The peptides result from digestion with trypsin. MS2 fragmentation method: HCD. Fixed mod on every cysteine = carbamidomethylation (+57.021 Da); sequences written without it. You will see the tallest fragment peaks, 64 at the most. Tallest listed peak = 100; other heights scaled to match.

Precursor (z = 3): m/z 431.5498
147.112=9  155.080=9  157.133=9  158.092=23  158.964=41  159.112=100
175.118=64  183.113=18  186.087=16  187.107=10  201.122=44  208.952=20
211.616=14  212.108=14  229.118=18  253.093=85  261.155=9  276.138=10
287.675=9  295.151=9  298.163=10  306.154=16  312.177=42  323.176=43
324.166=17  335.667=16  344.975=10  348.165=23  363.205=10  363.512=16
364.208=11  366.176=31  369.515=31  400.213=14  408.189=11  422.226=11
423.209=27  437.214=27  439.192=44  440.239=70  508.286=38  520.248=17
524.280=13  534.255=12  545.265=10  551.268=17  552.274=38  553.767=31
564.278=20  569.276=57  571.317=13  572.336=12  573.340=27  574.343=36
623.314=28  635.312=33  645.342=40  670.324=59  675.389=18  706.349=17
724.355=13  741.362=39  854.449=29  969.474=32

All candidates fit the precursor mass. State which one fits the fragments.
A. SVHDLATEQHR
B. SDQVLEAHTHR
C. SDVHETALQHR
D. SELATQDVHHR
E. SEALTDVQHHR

A. Number of matched b and y ions: 16 for A, 2 for B, 6 for C, 2 for D and 2 for E.

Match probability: 99%
Ions assigned: {"y1-NH3": 158.092, "a2": 159.112, "y1": 175.118, "b2": 187.107, "internal DL-CO": 201.122, "y3-NH3++": 212.108, "internal DL": 229.118, "internal HD": 253.093, "y4-H2O++": 276.138, "y2-NH3": 295.151, "b3-H2O": 306.154, "y2": 312.177, "b3": 324.166, "y5++": 335.667, "internal HDL": 366.176, "y9+++": 369.515, "y3-H2O": 422.226, "y3-NH3": 423.209, "internal HDLA": 437.214, "b4": 439.192, "y3": 440.239, "a5": 524.280, "y4-H2O": 551.268, "b5": 552.274, "y9++": 553.767, "y4": 569.276, "b6": 623.314, "y5": 670.324, "b7-H2O": 706.349, "b7": 724.355, "y6": 741.362, "y7": 854.449, "y8": 969.474}